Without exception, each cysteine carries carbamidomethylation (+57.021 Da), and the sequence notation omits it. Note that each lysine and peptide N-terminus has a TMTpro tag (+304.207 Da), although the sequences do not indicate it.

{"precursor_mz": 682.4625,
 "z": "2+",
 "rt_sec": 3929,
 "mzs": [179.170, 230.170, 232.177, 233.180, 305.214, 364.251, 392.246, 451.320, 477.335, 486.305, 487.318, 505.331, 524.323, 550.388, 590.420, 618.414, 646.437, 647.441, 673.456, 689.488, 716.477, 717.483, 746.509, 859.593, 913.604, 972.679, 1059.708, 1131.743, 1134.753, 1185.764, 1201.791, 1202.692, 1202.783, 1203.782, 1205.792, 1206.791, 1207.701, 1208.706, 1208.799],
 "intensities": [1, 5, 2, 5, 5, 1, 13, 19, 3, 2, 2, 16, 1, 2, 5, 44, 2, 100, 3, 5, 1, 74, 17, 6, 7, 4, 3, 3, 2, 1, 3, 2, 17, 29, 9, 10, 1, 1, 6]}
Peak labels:
| m/z | ion |
|---|---|
| 451.320 | y1 |
| 550.388 | y2 |
| 647.441 | y3 |
| 746.509 | y4 |
| 859.593 | y5 |
| 972.679 | y6 |
| 392.246 | b1 |
| 505.331 | b2 |
| 618.414 | b3 |
| 717.483 | b4 |
| 913.604 | b6 |
| 487.318 | b2-H2O |
| 364.251 | a1 |
| 477.335 | a2 |
| 590.420 | a3 |
| 689.488 | a4 |
| 673.456 | precursor-H2O 2+ |
| 305.214 | intact tag |
Candidate sequences:
#1 SLLVPVK, probability 99%
Cleavages seen: 6 of 6
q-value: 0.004
Peptide ends: one end was not made by the enzyme
Order not fixed by the main ion series: none

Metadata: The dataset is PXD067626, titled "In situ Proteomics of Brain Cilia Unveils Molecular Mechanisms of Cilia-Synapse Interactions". The sample was obtained from Mus musculus. Proteins were digested with trypsin. Frag. method: HCD.